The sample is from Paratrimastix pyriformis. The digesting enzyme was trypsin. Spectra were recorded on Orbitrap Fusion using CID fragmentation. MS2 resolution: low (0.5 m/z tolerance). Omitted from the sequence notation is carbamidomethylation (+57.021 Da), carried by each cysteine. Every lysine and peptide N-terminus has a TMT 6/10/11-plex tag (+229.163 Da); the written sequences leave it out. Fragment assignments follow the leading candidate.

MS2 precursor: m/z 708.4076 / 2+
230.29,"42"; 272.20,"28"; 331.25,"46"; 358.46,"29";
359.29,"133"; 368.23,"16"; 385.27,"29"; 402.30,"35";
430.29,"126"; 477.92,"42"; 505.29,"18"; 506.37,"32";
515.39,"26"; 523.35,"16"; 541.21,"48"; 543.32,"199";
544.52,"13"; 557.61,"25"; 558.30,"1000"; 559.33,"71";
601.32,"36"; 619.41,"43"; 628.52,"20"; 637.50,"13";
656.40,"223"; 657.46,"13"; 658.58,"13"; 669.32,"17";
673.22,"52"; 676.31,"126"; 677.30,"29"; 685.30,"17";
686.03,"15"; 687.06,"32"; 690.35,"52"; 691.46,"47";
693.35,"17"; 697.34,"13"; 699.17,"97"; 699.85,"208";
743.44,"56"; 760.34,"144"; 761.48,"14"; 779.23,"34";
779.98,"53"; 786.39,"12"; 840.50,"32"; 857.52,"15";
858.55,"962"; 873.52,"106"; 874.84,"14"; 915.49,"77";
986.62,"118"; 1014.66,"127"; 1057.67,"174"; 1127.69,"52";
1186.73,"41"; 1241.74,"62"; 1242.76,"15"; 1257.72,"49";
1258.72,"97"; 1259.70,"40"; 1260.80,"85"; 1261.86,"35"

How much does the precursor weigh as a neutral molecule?
Take the m/z, subtract 1.00728, multiply what remains by 2, and you get 1414.801 Da.

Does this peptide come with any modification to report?
Modifications to report: none.

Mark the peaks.
558.30: y5, 760.34: y7 +SD, 873.52: y8 +I, 986.62: y9 +L, 1057.67: y10 +A, 359.29: b1 +E, 430.29: b2 +A, 543.32: b3 +L, 858.55: b6 +ISD, 915.49: b7 +G, 1014.66: b8 +V, 1127.69: b9 +L, 1241.74: b10 +N, 272.20: y2-NH3, 385.27: y3-NH3, 840.50: b6-H2O, 331.25: a1, 515.39: a3, 656.40: b4 or y6-NH3, 699.17: precursor-H2O++, 559.33: y5 isotope, 761.48: y7 isotope, 1242.76: b10 isotope

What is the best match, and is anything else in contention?
EALISDGVLNR - 0.99

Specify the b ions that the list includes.
b1, b2, b3, b6, b7, b8, b9 and b10.

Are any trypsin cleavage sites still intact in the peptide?
No, none.

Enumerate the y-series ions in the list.
y5, y7, y8, y9 and y10.